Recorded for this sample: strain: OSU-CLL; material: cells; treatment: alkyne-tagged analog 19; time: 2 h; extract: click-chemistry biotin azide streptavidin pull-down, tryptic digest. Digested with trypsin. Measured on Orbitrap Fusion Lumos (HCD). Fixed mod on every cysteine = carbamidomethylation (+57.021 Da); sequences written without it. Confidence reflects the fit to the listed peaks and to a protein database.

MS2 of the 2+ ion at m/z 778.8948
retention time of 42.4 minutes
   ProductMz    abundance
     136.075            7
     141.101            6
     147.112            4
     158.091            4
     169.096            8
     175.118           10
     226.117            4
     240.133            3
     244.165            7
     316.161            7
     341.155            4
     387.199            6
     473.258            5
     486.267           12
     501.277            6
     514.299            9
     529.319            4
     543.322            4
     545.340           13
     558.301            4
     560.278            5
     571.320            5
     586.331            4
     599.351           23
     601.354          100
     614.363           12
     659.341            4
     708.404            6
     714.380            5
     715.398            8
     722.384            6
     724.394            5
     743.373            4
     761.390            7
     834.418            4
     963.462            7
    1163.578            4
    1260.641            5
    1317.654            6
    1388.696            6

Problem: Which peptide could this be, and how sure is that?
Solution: APAGPSLEETSVSSPK (almost certain)

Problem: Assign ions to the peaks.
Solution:
a2 141.101
y1 147.112
b2 169.096
internal PAG 226.117
b3 240.133
y2 244.165
y15^2+ 743.373
y8 834.418
y9 963.462
y11 1163.578
y12 1260.641
y13 1317.654
y14 1388.696

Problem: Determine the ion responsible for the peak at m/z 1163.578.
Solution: The ion at m/z 1163.578 is y11, corresponding to the last 11 residues (SLEETSVSSPK), charge 1+.

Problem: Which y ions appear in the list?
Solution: y1, y2, y8, y9, y11, y12, y13, y14 and y15.